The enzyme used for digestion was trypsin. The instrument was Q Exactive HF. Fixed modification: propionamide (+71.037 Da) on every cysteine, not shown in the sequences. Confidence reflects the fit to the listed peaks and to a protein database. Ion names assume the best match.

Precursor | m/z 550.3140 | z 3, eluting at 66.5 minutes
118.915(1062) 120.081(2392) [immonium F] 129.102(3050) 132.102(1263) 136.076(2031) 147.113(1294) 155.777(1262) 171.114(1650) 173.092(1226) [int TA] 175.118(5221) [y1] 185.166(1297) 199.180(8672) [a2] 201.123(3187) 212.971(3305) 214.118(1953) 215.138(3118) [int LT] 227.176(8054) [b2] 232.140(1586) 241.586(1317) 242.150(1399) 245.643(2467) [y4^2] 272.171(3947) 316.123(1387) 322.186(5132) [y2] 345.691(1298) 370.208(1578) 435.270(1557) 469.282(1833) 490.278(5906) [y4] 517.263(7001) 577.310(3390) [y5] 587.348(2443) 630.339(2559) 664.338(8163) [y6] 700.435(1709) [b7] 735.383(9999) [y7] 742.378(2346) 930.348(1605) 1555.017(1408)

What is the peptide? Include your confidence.
LLLTATSTLASSPAFR
Conf.: almost certain, 99%

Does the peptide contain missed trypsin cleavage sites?
Missed sites: 0.

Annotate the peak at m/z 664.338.
That's y6 at m/z 664.338, in other words the last 6 residues (SSPAFR), charge 1+.

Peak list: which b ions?
b2 and b7.